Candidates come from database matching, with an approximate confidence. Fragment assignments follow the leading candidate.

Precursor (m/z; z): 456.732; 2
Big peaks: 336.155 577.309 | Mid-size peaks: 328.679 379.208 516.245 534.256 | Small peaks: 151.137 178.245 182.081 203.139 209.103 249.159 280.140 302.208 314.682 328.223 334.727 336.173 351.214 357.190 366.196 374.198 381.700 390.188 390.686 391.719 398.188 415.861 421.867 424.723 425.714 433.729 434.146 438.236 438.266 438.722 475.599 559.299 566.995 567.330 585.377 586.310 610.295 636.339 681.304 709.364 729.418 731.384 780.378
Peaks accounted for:
  182.081 y1
  336.155 y3
  534.256 y5
  209.103 b2
  280.140 b3
  379.208 b4
  577.309 b6
  731.384 b8
  366.196 b8++
  516.245 y5-H2O
  559.299 b6-H2O
  328.679 b7-H2O++
  357.190 b8-H2O++
  351.214 a4
Likeliest peptide: HAAVPTPGY
Reliability: firm
Close rivals: none in contention
Modifications: none; Chemical formula: C42H61N11O12; Explained intensity: 72%; Species: Homo sapiens

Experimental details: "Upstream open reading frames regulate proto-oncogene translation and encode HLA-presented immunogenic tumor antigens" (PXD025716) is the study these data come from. Sample organism: Homo sapiens. Recorded for this sample: material: CD34-enriched hematopoietic progenitor cells from mobilized blood; clinical group: benign (no hematological malignancy); extract: HLA class I peptides (W6/32 immunoaffinity); method: nano-LC-MS/MS, Orbitrap Fusion Lumos, CID, positive. Enzyme: none (no digestion step). Frag. method: CID.